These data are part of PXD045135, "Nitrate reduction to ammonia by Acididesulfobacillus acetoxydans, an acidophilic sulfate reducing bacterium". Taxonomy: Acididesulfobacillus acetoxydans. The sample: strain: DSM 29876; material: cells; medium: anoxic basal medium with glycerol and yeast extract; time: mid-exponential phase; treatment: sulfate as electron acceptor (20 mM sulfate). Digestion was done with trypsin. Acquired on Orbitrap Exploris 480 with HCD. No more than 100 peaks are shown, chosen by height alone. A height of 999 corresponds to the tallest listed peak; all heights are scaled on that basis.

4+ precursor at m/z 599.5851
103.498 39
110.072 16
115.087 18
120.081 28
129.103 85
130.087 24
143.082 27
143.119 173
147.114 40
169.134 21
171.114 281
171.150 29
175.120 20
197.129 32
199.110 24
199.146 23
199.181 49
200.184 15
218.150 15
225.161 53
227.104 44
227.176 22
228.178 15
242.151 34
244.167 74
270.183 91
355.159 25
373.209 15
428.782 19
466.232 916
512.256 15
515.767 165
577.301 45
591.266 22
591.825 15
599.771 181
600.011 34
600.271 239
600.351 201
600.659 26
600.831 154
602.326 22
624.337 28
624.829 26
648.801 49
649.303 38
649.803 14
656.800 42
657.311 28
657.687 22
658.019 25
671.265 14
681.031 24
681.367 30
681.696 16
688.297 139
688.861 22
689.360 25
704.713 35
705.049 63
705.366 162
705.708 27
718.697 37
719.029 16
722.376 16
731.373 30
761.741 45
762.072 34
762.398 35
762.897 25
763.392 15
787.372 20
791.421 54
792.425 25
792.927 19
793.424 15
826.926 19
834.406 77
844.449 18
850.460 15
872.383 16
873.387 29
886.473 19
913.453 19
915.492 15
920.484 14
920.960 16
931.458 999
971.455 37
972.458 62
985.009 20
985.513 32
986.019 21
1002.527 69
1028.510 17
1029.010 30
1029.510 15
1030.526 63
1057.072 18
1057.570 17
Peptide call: IGIAAAQAGKHVMVEKPMAMTLK
Probability correct: 90%
Modifications: none
Chemical formula: C105H183N29O28S3
Monoisotopic mass: 2394.2949 Da
Mass error: +6.8 ppm
Share of listed intensity explained: 19%
Bond coverage: 8 of 22
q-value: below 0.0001
Protein match: Myo-inositol 2-dehydrogenase (DEACI_0262, A0A8S0XAA5)
Residues: 86-108
Protein's organism: Acididesulfobacillus acetoxydans
Peak labels:
110.072: H immonium
129.103: y1-H2O
130.087: y1-NH3
143.119: a2
147.114: y1
171.114: b2
515.767: y9-H2O^2+
681.031: y19^3+
681.367: y19^3+ iso1
681.696: y19^3+ iso2
689.360: y12^2+
704.713: y20^3+
705.049: y20^3+ iso1
791.421: y7
792.425: y7 iso1
793.424: y7 iso2
850.460: y15^2+
985.513: y18^2+
986.019: y18^2+ iso1
1030.526: y9-H2O